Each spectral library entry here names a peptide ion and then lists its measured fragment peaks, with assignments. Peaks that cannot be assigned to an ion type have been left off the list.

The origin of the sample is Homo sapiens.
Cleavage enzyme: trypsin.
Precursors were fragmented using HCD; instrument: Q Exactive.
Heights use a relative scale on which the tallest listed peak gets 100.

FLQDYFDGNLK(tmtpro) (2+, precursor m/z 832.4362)
[101.071, 33] = Imm-Q
[120.081, 100] = Imm-F
[136.076, 37] = Imm-Y
[216.098, 4] = int QD-CO
[233.165, 55] = a2
[235.108, 2] = int FD-CO
[242.150, 11] = int LQ
[244.093, 38] = int QD
[251.102, 10] = int DY-CO
[261.160, 19] = b2
[263.102, 4] = int FD
[279.097, 12] = int DY
[283.144, 8] = int YF-CO
[287.099, 3] = int DGN
[305.214, 18] = intact tag
[311.138, 6] = int YF
[357.177, 15] = int LQD
[389.218, 6] = b3
[407.156, 16] = int QDY
[426.166, 9] = int DYF
[434.167, 2] = int FDGN
[451.320, 75] = y1
[504.245, 9] = b4
[554.223, 2] = int QDYF
[564.404, 28] = y2
[678.452, 7] = y3
[718.443, 4] = y4-NH3
[735.468, 28] = y4
[850.495, 22] = y5
[980.539, 2] = y6-NH3
[997.564, 14] = y6
[1160.627, 4] = y7
[1275.653, 3] = y8
Assignment confidence: near certain, 99%